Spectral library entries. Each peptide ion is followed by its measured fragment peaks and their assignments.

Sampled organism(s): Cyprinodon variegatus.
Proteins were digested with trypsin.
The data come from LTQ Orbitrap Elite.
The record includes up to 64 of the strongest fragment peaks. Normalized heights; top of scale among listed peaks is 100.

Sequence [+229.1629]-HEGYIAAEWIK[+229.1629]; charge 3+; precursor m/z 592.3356
(102.055, 9) E immonium
(110.071, 12) H immonium
(120.081, 7)
(133.086, 3)
(136.076, 39) Y immonium
(143.082, 5) int AA
(157.061, 4)
(159.092, 50) W immonium
(170.060, 6)
(173.149, 7)
(175.119, 14)
(186.153, 4)
(193.098, 4)
(230.170, 55) whole tag
(234.643, 4)
(248.181, 4)
(248.639, 6) b2++
(249.161, 4)
(251.248, 58)
(253.242, 58)
(255.249, 80)
(255.261, 38)
(257.255, 21)
(257.268, 22)
(261.269, 15)
(263.154, 6)
(288.204, 5)
(298.119, 4)
(358.682, 22) b4++
(367.229, 17) b1+
(376.276, 85) y1+
(415.224, 9) b5++
(416.250, 4)
(429.089, 11)
(489.360, 58) y2+
(492.303, 7)
(496.271, 21) b2+
(505.318, 11)
(553.293, 92) b3+
(605.385, 8)
(623.320, 4)
(642.378, 5)
(675.440, 26) y3+
(688.361, 100) a4+
(692.380, 11)
(715.358, 4)
(716.356, 94) b4+
(754.431, 3)
(768.449, 3)
(801.444, 26) a5+
(804.482, 14) y4+
(829.442, 20) b5+
(846.435, 3)
(900.475, 30) b6+
(971.513, 10) b7+
(1027.557, 6)
(1030.558, 4)
(1072.561, 4) a8+
(1100.555, 5) b8+
(1183.685, 27)
(1227.082, 4)
(1475.188, 3)
(1475.645, 4)
(1632.241, 4)
Confidence in the match: firm

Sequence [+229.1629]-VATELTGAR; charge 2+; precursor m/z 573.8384
(102.055, 3) E immonium
(110.071, 4)
(112.087, 5) R-NH3 immonium
(115.087, 3)
(116.071, 5)
(158.092, 16) y1-NH3+
(159.076, 4)
(173.092, 3)
(173.150, 5)
(175.119, 33) y1+
(186.153, 9)
(188.160, 2)
(197.128, 3)
(215.139, 3)
(229.129, 8) y2-NH3+
(229.167, 2)
(230.170, 66) whole tag
(231.098, 4)
(251.248, 74)
(253.242, 53)
(254.150, 2)
(255.249, 100)
(255.261, 25)
(257.268, 17)
(261.269, 13)
(284.124, 9) int ATE-H2O
(286.151, 9) y3-NH3+
(301.244, 18) a1+
(302.135, 6) int ATE
(303.178, 5) y3+
(315.259, 3)
(329.238, 18) b1+
(343.254, 4)
(344.180, 2) int TEL
(387.199, 9) y4-NH3+
(400.275, 11) b2+
(404.225, 8) y4+
(413.747, 3)
(475.249, 3)
(483.312, 4) b3-H2O+
(491.304, 4)
(500.281, 2) y5-NH3+
(501.323, 14) b3+
(517.309, 15) y5+
(602.371, 11) a4+
(612.354, 3) b4-H2O+
(630.366, 46) b4+
(646.353, 4) y6+
(715.455, 3) a5+
(743.450, 13) b5+
(747.398, 8) y7+
(774.410, 2)
(818.436, 25) y8+
(844.499, 5) b6+
(901.522, 7) b7+
(917.505, 9)
(947.525, 10)
(972.534, 3)
(974.527, 9)
(988.547, 3)
(989.542, 15)
(991.552, 72)
(1102.638, 7)
(1146.668, 54) parent+
Confidence in the match: firm

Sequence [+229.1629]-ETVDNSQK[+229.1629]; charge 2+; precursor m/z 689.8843
(173.150, 4)
(186.153, 3)
(188.160, 2)
(204.135, 2)
(230.171, 49) whole tag
(251.248, 68)
(253.242, 56)
(255.249, 100)
(255.261, 52)
(257.256, 34)
(257.268, 29)
(261.269, 20)
(270.146, 2)
(281.197, 2)
(314.182, 2)
(315.167, 2)
(315.260, 2)
(330.271, 2)
(331.219, 9) a1+
(343.255, 2)
(359.213, 18) b1+
(376.276, 14) y1+
(416.234, 2)
(429.089, 6)
(432.266, 5) a2+
(445.741, 3)
(445.771, 62)
(460.261, 11) b2+
(471.313, 3)
(487.308, 3) y2-NH3+
(504.335, 4) y2+
(515.304, 2)
(531.335, 3) a3+
(559.331, 4) b3+
(574.324, 2)
(576.354, 2)
(585.359, 2)
(591.365, 5) y3+
(602.371, 3)
(674.357, 23) b4+
(679.301, 2)
(680.876, 3) parent-H2O++
(699.402, 2)
(705.410, 10) y4+
(758.434, 2)
(788.400, 9) b5+
(820.440, 8) y5+
(847.435, 3) a6+
(875.428, 3) b6+
(893.458, 2)
(915.476, 3)
(920.505, 2)
(954.692, 2)
(1003.487, 2) b7+
(1004.477, 2)
(1020.554, 5) y7+
(1021.499, 4)
(1149.592, 3)
(1205.621, 3)
(1206.608, 5)
(1221.633, 10)
(1223.641, 17)
(1247.807, 2)
(1378.773, 22)
Confidence in the match: firm

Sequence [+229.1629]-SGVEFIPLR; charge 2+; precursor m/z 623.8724
(102.055, 4) E immonium
(112.087, 6) R-NH3 immonium
(116.071, 5)
(120.081, 30) F immonium
(157.097, 5)
(173.150, 5)
(175.119, 70) y1+
(183.149, 22)
(186.153, 8)
(188.160, 5)
(211.144, 14)
(228.170, 5)
(229.118, 4)
(230.170, 54) whole tag
(244.129, 3)
(251.247, 56)
(253.241, 90)
(255.248, 100)
(255.261, 55)
(257.255, 34)
(257.268, 34)
(261.269, 27)
(271.177, 14) y2-NH3+
(277.119, 3)
(286.140, 8) int GVE
(315.178, 10)
(317.202, 8) b1+
(343.254, 3)
(351.311, 3)
(358.265, 8)
(368.229, 39) y3-NH3+
(373.170, 4)
(374.223, 13) b2+
(376.275, 3)
(385.256, 34) y3+
(429.089, 7)
(433.207, 3) int GVEF
(473.292, 27) b3+
(481.314, 3) y4-NH3+
(498.340, 6) y4+
(566.293, 4)
(574.339, 17) a4+
(577.408, 8)
(602.335, 99) b4+
(641.304, 4)
(645.409, 16) y5+
(695.313, 4)
(717.108, 3)
(721.407, 31) a5+
(749.403, 67) b5+
(774.451, 8) y6+
(834.491, 10) a6+
(862.485, 15) b6+
(930.539, 13) y8+
(1017.572, 17)
(1026.498, 7)
(1073.601, 4)
(1074.600, 10)
(1088.603, 5)
(1089.614, 26)
(1091.617, 60)
(1181.613, 6)
(1246.736, 50) parent+
(2263.009, 4)
Confidence in the match: firm

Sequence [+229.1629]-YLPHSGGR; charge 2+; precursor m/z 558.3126
(110.071, 7) H immonium
(112.087, 3) R-NH3 immonium
(115.086, 1)
(116.071, 2)
(136.076, 1) Y immonium
(158.092, 5) y1-NH3+
(166.061, 4)
(173.150, 2)
(175.119, 7) y1+
(186.153, 4)
(188.160, 2)
(207.124, 5)
(215.114, 2) y2-NH3+
(225.098, 4)
(230.170, 28) whole tag
(235.119, 20)
(251.248, 24)
(253.242, 22)
(255.248, 36)
(255.261, 19)
(257.255, 15)
(257.267, 13)
(261.268, 11)
(272.135, 1) y3-NH3+
(289.162, 2) y3+
(322.151, 2) int PHS
(348.723, 1)
(356.169, 2)
(359.167, 2) y4-NH3+
(365.238, 13) a1+
(370.718, 2) b4++
(376.194, 4) y4+
(392.249, 1)
(393.233, 24) b1+
(429.089, 7)
(435.209, 1)
(444.518, 6)
(444.607, 3)
(445.758, 100)
(453.220, 5)
(478.218, 1)
(478.324, 4) a2+
(496.227, 5) y5-NH3+
(506.317, 27) b2+
(513.251, 2) y5+
(550.270, 5)
(575.268, 2)
(593.278, 13) y6-NH3+
(603.370, 3) b3+
(610.305, 24) y6+
(706.367, 2) y7-NH3+
(712.434, 1)
(723.390, 6) y7+
(886.449, 4)
(943.466, 4)
(946.861, 1)
(957.490, 3)
(958.481, 8)
(960.495, 21)
(968.493, 1)
(1007.373, 1)
(1026.401, 2)
(1115.616, 13) parent+
(1121.222, 2)
Confidence in the match: firm

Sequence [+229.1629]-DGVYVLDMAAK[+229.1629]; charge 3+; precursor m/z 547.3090
(104.053, 9) M immonium
(120.081, 11)
(133.086, 29)
(136.076, 22) Y immonium
(138.841, 8)
(171.076, 10)
(184.097, 13)
(215.479, 8)
(230.170, 24) whole tag
(238.998, 8)
(247.129, 16)
(253.241, 20)
(255.249, 53)
(255.261, 22)
(305.457, 8)
(316.649, 8)
(361.891, 9)
(376.276, 28) y1+
(381.318, 8)
(394.894, 10)
(402.219, 18) b2+
(415.250, 15)
(417.377, 8)
(422.206, 9)
(429.089, 71)
(435.247, 8)
(437.783, 8)
(447.101, 9)
(447.313, 43) y2+
(452.545, 9)
(473.291, 17) a3+
(501.287, 72) b3+
(502.381, 10)
(514.318, 24)
(518.347, 30) y3+
(585.356, 50)
(636.354, 15) a4+
(646.362, 8)
(649.387, 10) y4+
(664.351, 100) b4+
(735.421, 14) a5+
(742.061, 10)
(747.455, 10)
(763.419, 53) b5+
(780.781, 11)
(786.752, 11)
(910.854, 15)
(927.088, 10)
(961.350, 15)
(991.526, 31) b7+
(1004.795, 14)
(1027.525, 13)
(1096.282, 11)
(1230.783, 14)
(1233.132, 12)
(1263.244, 15)
(1378.979, 13)
(1426.377, 15)
(1457.036, 14)
(1466.094, 13)
(1518.948, 14)
(1533.831, 14)
(1594.069, 15)
(1605.948, 17)
Confidence in the match: firm